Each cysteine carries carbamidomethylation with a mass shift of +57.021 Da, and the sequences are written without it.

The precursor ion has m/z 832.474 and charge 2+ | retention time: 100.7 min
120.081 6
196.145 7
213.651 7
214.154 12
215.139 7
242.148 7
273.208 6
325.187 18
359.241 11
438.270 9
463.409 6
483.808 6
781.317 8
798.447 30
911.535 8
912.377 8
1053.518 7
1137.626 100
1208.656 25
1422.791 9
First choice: QITIAPELPGGLDAIR (prob. 0.90)
PTMs: none | Calculated mass: 1662.9305 Da | Intensity explained: 79% | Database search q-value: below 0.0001 | Protein: N-acetylglucosamine-6-phosphate deacetylase (nagA, A0AAD3ZYK9) | Precursor neutral mass: 1662.933 Da
Interpreted peaks: 1137.626 = y11, 798.447 = y8, 1208.656 = y12, 325.187 = b3-H2O, 214.154 = a2, 359.241 = y3, 1422.791 = y14, 438.270 = b4-H2O, 911.535 = y9, 242.148 = b2, 215.139 = IT internal

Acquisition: The sample comes from Microbacterium sp. Sample conditions: strain: Viu2A. The digest was prepared with trypsin. The data come from Q Exactive HF.